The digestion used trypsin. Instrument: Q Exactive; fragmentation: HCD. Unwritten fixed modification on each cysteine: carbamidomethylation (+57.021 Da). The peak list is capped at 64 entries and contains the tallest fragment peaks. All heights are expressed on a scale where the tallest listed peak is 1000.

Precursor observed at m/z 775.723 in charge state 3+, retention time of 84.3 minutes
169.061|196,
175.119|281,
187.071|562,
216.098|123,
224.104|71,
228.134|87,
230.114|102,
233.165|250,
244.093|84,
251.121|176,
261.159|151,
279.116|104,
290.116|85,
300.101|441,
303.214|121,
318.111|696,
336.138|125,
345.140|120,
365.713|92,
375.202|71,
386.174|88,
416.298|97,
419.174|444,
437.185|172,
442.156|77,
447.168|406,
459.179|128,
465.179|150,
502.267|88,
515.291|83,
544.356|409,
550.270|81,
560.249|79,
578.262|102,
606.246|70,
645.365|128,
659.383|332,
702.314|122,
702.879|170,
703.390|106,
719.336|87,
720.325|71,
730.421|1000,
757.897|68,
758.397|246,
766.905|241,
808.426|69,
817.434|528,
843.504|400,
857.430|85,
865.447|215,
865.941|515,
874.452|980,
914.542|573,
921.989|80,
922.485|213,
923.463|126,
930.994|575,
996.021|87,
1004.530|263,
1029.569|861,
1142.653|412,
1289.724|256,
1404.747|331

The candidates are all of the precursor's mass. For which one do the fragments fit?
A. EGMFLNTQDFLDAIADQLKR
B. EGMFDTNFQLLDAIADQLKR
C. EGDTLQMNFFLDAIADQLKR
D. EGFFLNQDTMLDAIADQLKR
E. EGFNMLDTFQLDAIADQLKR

Choice A (EGMFLNTQDFLDAIADQLKR). Matched b and y fragment ions: 25 for A, 17 for B, 15 for C, 13 for D and 14 for E.

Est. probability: 99%
Peaks accounted for: 169.061 = b2-H2O | 175.119 = y1 | 187.071 = b2 | 216.098 = internal-NT | 228.134 = internal-LN | 230.114 = internal-TQ | 233.165 = internal-FL-CO | 244.093 = internal-QD | 251.121 = internal-MF-CO | 261.159 = internal-FL | 279.116 = internal-MF | 290.116 = a3 | 300.101 = b3-H2O | 303.214 = y2 | 318.111 = b3 | 336.138 = internal-GMF | 345.140 = internal-TQD | 365.713 = y6++ | 375.202 = internal-FLN | 416.298 = y3 | 437.185 = a4 | 447.168 = b4-H2O | 465.179 = b4 | 515.291 = y9++ | 544.356 = y4 | 550.270 = a5 | 560.249 = b5-H2O | 578.262 = b5 | 645.365 = y11++ | 659.383 = y5 | 702.879 = y12++ | 730.421 = y6 | 757.897 = y13-H2O++ | 758.397 = y13-NH3++ | 766.905 = y13++ | 808.426 = y14-H2O++ | 817.434 = y14++ | 843.504 = y7 | 865.447 = y15-H2O++ | 865.941 = y15-NH3++ | 874.452 = y15++ | 914.542 = y8 | 921.989 = y16-H2O++ | 922.485 = y16-NH3++ | 930.994 = y16++ | 996.021 = y17-NH3++ | 1004.530 = y17++ | 1029.569 = y9 | 1142.653 = y10 | 1289.724 = y11 | 1404.747 = y12